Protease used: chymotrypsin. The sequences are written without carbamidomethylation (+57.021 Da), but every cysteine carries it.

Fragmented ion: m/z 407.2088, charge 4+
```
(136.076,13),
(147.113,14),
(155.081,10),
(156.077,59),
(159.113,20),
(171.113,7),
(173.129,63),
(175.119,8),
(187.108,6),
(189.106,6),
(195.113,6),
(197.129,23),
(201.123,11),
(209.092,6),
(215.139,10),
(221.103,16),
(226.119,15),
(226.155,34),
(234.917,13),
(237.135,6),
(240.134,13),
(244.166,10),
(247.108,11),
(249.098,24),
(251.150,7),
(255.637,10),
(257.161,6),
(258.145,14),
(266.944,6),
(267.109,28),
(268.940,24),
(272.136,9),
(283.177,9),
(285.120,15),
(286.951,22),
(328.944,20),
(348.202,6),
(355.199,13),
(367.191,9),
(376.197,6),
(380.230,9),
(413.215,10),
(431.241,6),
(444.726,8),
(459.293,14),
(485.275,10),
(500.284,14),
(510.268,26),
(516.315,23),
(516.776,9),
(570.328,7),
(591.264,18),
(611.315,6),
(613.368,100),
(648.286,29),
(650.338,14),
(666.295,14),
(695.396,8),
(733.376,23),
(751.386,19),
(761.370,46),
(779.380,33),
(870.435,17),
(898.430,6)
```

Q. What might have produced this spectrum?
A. EHRADGLHVTPKEH
Conf.: confident

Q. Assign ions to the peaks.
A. 156.077 -> y_1, 285.120 -> y_2, 413.215 -> y_3, 510.268 -> y_4, 255.637 -> y_4^2, 611.315 -> y_5, 267.109 -> b_2, 666.295 -> b_6, 779.380 -> b_7, 249.098 -> b_2-18, 591.264 -> b_5-18, 648.286 -> b_6-18, 761.370 -> b_7-18, 898.430 -> b_8-18, 751.386 -> a_7, 355.199 -> internal-PKE

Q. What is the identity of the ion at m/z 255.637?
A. The peak at m/z 255.637 comes from y_4^2, that is, the last 4 residues (PKEH), charge 2+.